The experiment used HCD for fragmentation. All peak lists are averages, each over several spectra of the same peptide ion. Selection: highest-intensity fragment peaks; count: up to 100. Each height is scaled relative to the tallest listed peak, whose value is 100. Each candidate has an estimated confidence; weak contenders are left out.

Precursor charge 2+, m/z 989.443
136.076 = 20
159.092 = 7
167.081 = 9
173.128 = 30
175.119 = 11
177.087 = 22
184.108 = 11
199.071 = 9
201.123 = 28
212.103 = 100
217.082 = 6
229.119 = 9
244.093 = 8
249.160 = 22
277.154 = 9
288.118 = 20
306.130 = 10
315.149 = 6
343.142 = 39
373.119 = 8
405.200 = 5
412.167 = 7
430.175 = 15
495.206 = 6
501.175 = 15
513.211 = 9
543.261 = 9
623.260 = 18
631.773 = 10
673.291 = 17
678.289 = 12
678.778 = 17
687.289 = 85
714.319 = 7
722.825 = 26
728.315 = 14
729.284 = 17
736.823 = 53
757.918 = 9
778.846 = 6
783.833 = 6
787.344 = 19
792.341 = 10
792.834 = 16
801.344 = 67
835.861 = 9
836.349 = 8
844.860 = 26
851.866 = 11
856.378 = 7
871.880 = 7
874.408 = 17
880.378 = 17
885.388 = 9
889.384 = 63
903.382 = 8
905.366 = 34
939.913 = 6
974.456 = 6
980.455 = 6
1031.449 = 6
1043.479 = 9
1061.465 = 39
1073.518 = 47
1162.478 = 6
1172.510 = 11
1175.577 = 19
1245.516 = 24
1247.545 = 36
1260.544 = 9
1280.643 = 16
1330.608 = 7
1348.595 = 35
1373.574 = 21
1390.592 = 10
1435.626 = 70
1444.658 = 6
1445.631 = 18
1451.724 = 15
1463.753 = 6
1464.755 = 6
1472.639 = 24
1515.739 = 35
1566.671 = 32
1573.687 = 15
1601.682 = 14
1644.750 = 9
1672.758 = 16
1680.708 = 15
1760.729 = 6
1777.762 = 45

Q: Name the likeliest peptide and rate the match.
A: VTPNMSTWRPC[Carbamidomethyl]DQVESA
Est. probability: 99%

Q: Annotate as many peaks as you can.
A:
- 159.092: imm(W)
- 173.128: a2
- 177.087: y2
- 201.123: b2
- 288.118: y3-H2O
- 306.130: y3
- 343.142: int PNM
- 373.119: int PC[Carbamidomethyl]D
- 405.200: y4
- 430.175: int PNMS
- 501.175: int PC[Carbamidomethyl]DQ
- 543.261: b5
- 714.319: b7-NH3
- 729.284: int PC[Carbamidomethyl]DQVE
- 783.833: y13++
- 787.344: b13++
- 880.378: y15-H2O++
- 889.384: y15++
- 905.366: y8
- 939.913: y16++
- 1061.465: y9
- 1073.518: b9
- 1247.545: y10
- 1330.608: b11
- 1348.595: y11
- 1435.626: y12
- 1445.631: b12
- 1566.671: y13
- 1573.687: b13
- 1644.750: a14
- 1672.758: b14
- 1680.708: y14
- 1760.729: y15-NH3
- 1777.762: y15

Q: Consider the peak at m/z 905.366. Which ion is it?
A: What appears at m/z 905.366 is y8, namely the last 8 residues (PCDQVESA), charge 1+.

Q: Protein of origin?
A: Transketolase 1 (tktA, P27302), residues 484 to 500.